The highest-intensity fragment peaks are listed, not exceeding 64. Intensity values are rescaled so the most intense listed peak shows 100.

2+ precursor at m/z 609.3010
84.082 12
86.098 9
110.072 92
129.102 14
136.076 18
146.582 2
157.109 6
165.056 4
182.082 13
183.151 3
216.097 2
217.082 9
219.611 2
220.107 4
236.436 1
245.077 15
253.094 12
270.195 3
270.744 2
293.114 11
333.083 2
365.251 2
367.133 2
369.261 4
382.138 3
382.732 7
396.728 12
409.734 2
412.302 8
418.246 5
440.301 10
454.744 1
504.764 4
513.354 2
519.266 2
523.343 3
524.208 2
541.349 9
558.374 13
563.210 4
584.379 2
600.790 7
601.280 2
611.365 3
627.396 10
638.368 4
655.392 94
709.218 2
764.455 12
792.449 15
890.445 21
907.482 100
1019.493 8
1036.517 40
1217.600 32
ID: RIGITNHDEY (secure)
Chemical formula: C52H80N16O18
Bonds covered: 7 of 9
From protein: Talin-1 (TLN1, Q9Y490)
Position in protein: 118-127
Precursor neutral mass: 1216.587 Da
Stretches of unproven order: R1-I2, G3-I4
Fragment matches: imm. L/I = 86.098; imm. H = 110.072; imm. Y = 136.076; y(1) = 182.082; int TN = 216.097; int DE-CO = 217.082; int DE = 245.077; int HD = 253.094; b(2) = 270.195; y(2)-H2O = 293.114; int HDE = 382.138; b(7)^2 = 396.728; a(4) = 412.302; b(4) = 440.301; a(5) = 513.354; b(5)-H2O = 523.343; b(5) = 541.349; y(4) = 563.210; precursor-NH3^2 = 600.790; a(6) = 627.396; b(6)-NH3 = 638.368; b(6) = 655.392; a(7) = 764.455; b(7) = 792.449; b(8)-NH3 = 890.445; b(8) = 907.482; b(9)-NH3 = 1019.493; b(9) = 1036.517; precursor = 1217.600

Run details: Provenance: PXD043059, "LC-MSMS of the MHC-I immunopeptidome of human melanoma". Source organism: Homo sapiens. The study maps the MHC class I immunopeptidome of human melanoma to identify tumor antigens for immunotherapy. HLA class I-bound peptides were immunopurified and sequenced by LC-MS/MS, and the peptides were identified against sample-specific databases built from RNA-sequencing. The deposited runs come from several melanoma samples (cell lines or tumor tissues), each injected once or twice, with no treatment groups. The sample: extract: MHC class I immunoprecipitated peptides. No enzymatic digestion preceded the measurement of these peptides. These spectra were measured on orbitrap.